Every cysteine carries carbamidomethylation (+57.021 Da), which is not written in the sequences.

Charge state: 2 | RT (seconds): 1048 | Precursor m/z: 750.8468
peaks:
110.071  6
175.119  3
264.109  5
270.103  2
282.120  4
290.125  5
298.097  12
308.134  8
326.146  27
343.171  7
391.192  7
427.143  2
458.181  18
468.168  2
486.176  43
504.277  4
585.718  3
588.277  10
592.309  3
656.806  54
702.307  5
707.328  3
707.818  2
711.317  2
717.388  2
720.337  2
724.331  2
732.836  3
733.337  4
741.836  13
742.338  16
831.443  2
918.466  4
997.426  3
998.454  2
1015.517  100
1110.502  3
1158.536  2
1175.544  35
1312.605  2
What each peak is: {"y1": 175.119, "y3": 391.192, "y4": 504.277, "y6": 717.388, "y8": 918.466, "y9": 1015.517, "y10": 1175.544, "y10^2+": 588.277, "y11": 1312.605, "y11^2+": 656.806, "y12^2+": 707.328, "b3": 326.146, "b4": 486.176, "b10": 1110.502, "b3-H2O": 308.134, "b4-H2O": 468.168, "a4": 458.181, "p-H2O^2+": 741.836, "p-NH3^2+": 742.338, "int(HC-CO)": 270.103, "int(HC)": 298.097, "imm(H)": 110.071}
Candidate: STHCPSNNVISER
Estimated confidence: confident
Modified residues: only the fixed ones | Chemical formula: C59H97N21O23S | Calculated monoisotopic mass: 1499.6787 Da | Error: +0.2 ppm | Matched intensity: 87% | Neutral mass: 1499.679 Da

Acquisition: Sample conditions: run type: standard. Fragmentation used: HCD. No biological sample was used; the peptides were synthesised.